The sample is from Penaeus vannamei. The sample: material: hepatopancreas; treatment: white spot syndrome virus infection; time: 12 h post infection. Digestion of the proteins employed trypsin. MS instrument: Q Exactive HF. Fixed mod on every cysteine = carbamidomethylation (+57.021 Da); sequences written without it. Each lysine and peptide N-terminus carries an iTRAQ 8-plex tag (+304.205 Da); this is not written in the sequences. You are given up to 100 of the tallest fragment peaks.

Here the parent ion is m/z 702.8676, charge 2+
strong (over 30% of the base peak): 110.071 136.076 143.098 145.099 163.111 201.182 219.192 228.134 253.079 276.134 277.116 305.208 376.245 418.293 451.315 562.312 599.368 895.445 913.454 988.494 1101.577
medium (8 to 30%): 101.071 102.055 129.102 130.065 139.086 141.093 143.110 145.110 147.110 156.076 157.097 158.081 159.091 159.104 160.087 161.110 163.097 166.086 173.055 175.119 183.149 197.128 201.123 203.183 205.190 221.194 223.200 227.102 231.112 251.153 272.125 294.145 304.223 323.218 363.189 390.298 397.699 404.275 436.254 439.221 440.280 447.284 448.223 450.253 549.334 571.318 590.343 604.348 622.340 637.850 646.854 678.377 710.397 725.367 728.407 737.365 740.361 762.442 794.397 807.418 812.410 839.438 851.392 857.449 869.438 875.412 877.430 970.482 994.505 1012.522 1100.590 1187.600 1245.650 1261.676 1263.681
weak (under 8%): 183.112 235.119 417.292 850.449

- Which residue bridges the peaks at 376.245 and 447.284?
  For a gap of 71.039, the match is alanine (A), with residue mass 71.037.

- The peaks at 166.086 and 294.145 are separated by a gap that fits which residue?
  It works out to 128.059, which fits glutamine (Q) (residue mass 128.059).

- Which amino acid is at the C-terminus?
  Residue: phenylalanine (F).

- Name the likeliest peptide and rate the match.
  AADYSTVVQF 99%

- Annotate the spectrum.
  Imm-Y = 136.08 | b3 = 562.31 | y2-H2O = 276.13 | b6-H2O = 895.45 | y2-NH3 = 277.12 | b1 = 376.25 | b6 = 913.45 | b7 = 1012.52 | b7-H2O = 994.51 | y1 = 166.09 | b5 = 812.41 | Imm-Q = 101.07 | b4 = 725.37 | y2 = 294.15 | b5-H2O = 794.40 | b2 = 447.28

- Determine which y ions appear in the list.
  y1 and y2.

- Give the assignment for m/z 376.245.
  At m/z 376.245 the ion is b1, which denotes the first residue (A), charge 1+.

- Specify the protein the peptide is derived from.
  Hemolymph clottable protein (C7M84_016267, A0A423SNP0), residues 2 to 11; the same sequence is also encoded elsewhere (other genes: 2).

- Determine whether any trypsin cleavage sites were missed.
  None present.